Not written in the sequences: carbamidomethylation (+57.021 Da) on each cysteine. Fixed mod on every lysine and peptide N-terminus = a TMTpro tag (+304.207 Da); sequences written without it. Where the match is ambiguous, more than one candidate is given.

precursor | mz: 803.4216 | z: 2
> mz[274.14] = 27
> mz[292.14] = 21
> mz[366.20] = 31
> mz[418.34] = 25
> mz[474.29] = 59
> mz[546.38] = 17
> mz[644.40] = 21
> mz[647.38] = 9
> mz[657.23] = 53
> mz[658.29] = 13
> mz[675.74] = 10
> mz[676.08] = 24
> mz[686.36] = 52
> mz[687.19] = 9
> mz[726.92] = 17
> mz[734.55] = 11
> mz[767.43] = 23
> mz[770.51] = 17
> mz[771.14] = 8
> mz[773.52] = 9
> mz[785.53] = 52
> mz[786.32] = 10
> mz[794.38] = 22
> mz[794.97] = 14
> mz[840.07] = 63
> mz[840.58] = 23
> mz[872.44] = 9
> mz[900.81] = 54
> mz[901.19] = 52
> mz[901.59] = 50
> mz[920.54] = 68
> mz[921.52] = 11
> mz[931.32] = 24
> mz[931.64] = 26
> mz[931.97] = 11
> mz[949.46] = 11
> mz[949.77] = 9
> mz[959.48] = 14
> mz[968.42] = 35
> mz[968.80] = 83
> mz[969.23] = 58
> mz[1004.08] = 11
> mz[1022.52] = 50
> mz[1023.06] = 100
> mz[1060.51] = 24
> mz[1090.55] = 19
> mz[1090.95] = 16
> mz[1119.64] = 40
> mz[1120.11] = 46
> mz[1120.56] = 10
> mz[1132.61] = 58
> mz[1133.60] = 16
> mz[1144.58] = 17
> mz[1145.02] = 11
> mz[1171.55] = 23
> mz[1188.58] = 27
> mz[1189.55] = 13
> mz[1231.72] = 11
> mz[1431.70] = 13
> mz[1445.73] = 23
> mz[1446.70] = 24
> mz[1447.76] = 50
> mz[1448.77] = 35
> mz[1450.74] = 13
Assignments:
920.54	b6
474.29	y4
1132.61	b8
686.36	y6
1188.58	y11
418.34	b1
1060.51	y10
1171.55	y11-NH3
794.38	precursor-H2O²⁺
546.38	b2
1133.60	b8 13C
959.48	y9
1431.70	b11
1189.55	y11 13C
921.52	b6 13C
1231.72	b9
734.55	b4
872.44	y8
687.19	y6 13C
647.38	b3
773.52	b5-H2O
Suggested sequence: IQTSGEPDVAER
Conf.: 99%
Modifications: only the fixed ones | Error: -2.7 ppm | Measured neutral mass: 1604.829 Da | Residues the ladder does not order: G5-E6, P7-D8, A10-E11

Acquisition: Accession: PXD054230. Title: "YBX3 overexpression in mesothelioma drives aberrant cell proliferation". Taxon: Homo sapiens. Sample conditions: material: cultured cells; extract: OOPS interface (RNA-bound proteins); mixed conditions: mesothelioma patient-derived cell lines 7T, 8T, 13T and healthy primary control cells. Protease for the digest: trypsin. These are CID spectra acquired on Orbitrap Fusion Lumos. Fragments were measured at unit resolution, so match them within 0.5 m/z.